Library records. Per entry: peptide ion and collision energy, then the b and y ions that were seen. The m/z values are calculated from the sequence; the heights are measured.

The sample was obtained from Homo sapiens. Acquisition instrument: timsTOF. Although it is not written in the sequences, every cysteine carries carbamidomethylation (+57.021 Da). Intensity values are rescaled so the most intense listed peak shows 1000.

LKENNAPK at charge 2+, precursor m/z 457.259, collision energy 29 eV
244.166   794 = y2 / 543.289   670 = y5
670.352   567 = b6 / 672.331   1000 = y6
767.405   454 = b7 / 800.426   340 = y7

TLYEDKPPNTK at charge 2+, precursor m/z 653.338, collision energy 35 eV
362.203   385 = y3 / 459.256   461 = y4
556.309   1000 = y5 / 684.404   485 = y6
799.431   161 = y7 / 928.473   331 = y8
1091.537   754 = y9 / 1159.563   200 = b10

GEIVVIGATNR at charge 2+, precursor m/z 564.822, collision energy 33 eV
300.155   385 = b3 / 390.210   205 = y3
399.224   485 = b4 / 461.247   410 = y4
498.292   264 = b5 / 518.268   531 = y5
631.352   1000 = y6 / 730.421   720 = y7
829.489   510 = y8 / 942.573   167 = y9

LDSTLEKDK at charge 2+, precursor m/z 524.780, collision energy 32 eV
229.118   456 = b2 / 316.150   323 = b3
390.235   537 = y3 / 417.198   537 = b4
519.277   448 = y4 / 632.361   522 = y5
733.409   772 = y6 / 820.441   1000 = y7
902.447   456 = b8 / 935.468   309 = y8

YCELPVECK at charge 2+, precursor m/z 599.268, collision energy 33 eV
307.143   269 = y2 / 324.101   571 = b2
436.186   307 = y3 / 453.144   302 = b3
535.254   934 = y4 / 566.228   255 = b4
632.307   1000 = y5 / 745.391   94 = y6
874.434   387 = y7 / 891.392   241 = b7
1034.464   222 = y8

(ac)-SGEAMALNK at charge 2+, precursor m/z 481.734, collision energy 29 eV
261.156   314 = y2 / 316.114   154 = b3
374.240   379 = y3 / 518.192   887 = b5
589.229   1000 = b6 / 702.313   263 = b7
816.356   389 = b8

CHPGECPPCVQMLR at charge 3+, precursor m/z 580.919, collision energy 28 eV
371.126   507 = b6²⁺ / 403.704   632 = y6²⁺
419.243   529 = y3 / 419.652   926 = b7²⁺
452.171   691 = b4 / 452.231   448 = y7²⁺
500.757   831 = y8²⁺ / 547.302   1000 = y4
580.772   610 = y9²⁺ / 581.214   485 = b5
646.370   618 = y5 / 722.331   427 = y12²⁺
741.244   515 = b6 / 806.401   375 = y6
838.297   169 = b7 / 903.454   699 = y7
1000.507   323 = y8 / 1095.380   154 = b9
1194.449   331 = b10 / 1453.548   338 = b12

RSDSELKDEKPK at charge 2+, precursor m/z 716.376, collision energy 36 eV
244.166   909 = y2 / 359.167   896 = b3
372.261   624 = y3 / 446.199   1000 = b4
501.303   442 = y4 / 575.242   675 = b5
616.330   714 = y5 / 688.326   493 = b6
816.421   610 = b7 / 1188.585   740 = b10
1188.611   403 = y10

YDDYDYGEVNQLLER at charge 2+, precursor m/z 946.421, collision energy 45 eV
279.098   494 = b2 / 394.124   1000 = b3
417.246   402 = y3 / 530.330   396 = y4
557.188   689 = b4 / 658.388   247 = y5
672.215   259 = b5 / 772.431   724 = y6
835.278   339 = b6 / 871.500   558 = y7
892.300   121 = b7 / 1000.542   241 = y8
1021.342   236 = b8 / 1057.564   437 = y9
1120.411   333 = b9 / 1220.627   247 = y10
1335.654   264 = y11